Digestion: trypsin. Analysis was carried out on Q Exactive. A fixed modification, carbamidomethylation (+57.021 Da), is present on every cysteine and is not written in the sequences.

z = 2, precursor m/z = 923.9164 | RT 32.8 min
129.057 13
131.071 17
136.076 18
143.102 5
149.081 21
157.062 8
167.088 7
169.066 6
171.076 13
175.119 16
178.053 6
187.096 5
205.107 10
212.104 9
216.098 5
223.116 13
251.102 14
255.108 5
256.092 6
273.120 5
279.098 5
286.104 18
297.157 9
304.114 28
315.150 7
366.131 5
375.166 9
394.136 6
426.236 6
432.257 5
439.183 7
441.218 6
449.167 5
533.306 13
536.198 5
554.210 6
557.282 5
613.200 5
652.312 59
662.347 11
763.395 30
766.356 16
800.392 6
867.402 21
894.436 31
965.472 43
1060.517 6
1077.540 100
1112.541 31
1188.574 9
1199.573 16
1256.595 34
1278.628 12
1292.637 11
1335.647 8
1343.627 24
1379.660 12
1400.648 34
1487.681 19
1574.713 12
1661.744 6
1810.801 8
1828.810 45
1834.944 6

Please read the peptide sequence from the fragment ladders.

From precursor m/z 923.9164 and charge 2+, the neutral mass comes to 1845.818 Da.

y series, read from the C-terminus, starting from water plus a proton (19.018):
y1 175.119: +156.101 = R
y ion 432.257: +257.138 = maybe E + K, or R + T; order not shown
y ion 533.306: +101.049 = T
y ion 662.347: +129.041 = E
y ion 763.395: +101.048 = T
y ion 894.436: +131.041 = M
y ion 965.472: +71.036 = A
y ion 1112.541: +147.069 = F
y ion 1199.573: +87.032 = S
y ion 1256.595: +57.022 = G
y ion 1343.627: +87.032 = S
y ion 1400.648: +57.021 = G
y ion 1487.681: +87.033 = S
y ion 1574.713: +87.032 = S
y ion 1661.744: +87.031 = S
Remaining mass between the last y ion and MH+: 185.08 = maybe A + N, or G + Q; order not shown

What the steps support is [185.08 Da]SSSGSGSFAMTET[257.138 Da]R; they leave the rest open.

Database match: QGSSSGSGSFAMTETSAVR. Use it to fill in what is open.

QG accounts for the 185.08 gap (calc. 185.080).
SAV accounts for the 257.138 gap (calc. 257.138).
Calculated mass 1845.816 Da; observed 1845.818 Da.

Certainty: high, 99%
Peaks accounted for:
y1	175.119
b3-H2O	255.108
b3-NH3	256.092
b3	273.120
y4	432.257
y5	533.306
y6	662.347
y7	763.395
y8	894.436
y9	965.472
y10	1112.541
y11	1199.573
y12	1256.595
y13	1343.627
y14	1400.648
y15	1487.681
y16	1574.713
y17	1661.744
Likely co-fragmented peptide: STDYSSQPITNPNYMK (2+), giving b3 304.114, y3 441.218, b5 554.210, y5 652.312, y6 766.356, y7 867.402, y9 1077.540, y11 1292.637, y12 1379.660